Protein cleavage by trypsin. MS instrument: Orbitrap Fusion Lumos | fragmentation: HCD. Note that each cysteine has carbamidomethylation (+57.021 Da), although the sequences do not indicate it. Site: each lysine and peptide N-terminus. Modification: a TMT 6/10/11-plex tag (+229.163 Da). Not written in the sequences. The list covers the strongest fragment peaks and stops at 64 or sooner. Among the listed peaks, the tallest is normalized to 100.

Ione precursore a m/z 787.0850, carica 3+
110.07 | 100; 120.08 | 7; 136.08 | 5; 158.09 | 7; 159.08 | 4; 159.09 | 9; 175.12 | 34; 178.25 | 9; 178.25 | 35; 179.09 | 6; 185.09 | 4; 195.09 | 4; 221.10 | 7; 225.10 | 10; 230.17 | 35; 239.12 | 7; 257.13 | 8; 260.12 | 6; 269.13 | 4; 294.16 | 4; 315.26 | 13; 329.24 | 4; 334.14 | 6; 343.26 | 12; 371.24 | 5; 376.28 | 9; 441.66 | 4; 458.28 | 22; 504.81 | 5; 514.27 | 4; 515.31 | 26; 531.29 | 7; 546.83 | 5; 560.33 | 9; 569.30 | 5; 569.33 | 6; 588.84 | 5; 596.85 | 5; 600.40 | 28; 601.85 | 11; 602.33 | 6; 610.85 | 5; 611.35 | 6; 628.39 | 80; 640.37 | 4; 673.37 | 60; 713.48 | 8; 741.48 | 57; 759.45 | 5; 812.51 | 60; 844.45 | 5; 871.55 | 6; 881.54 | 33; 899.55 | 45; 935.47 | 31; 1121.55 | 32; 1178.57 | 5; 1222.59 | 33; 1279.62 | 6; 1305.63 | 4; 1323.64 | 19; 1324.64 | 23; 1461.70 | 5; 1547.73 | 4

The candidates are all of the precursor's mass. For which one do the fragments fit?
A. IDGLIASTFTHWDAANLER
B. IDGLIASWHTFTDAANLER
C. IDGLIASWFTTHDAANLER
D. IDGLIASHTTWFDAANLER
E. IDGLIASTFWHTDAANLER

IDGLIASHTTWFDAANLER (D).

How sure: 99%
Peak labels: H immonium = 110.07, b4 = 628.39, y6 = 673.37, b6 = 812.51, b5 = 741.48, b7 = 899.55, whole tag = 230.17, y1 = 175.12, y10 = 1222.59, b7-H2O = 881.54, y9 = 1121.55, y8 = 935.47, a4 = 600.40, b3 = 515.31, y11 isotope = 1324.64, b2 = 458.28, y11 = 1323.64, a1 = 315.26, b1 = 343.26, internal SH = 225.10, W immonium = 159.09, b9-H2O 2+ = 560.33, internal AAN = 257.13, a5 = 713.48, internal HT-H2O = 221.10, internal HT = 239.12, y1-NH3 = 158.09, F immonium = 120.08, y4 = 531.29, a7 = 871.55, internal FDA = 334.14, b10-H2O 2+ isotope = 611.35, b9 2+ = 569.33, y5 = 602.33, b10-H2O 2+ = 610.85, y13 = 1547.73, internal AS = 159.08, y4-NH3 = 514.27, y11-H2O = 1305.63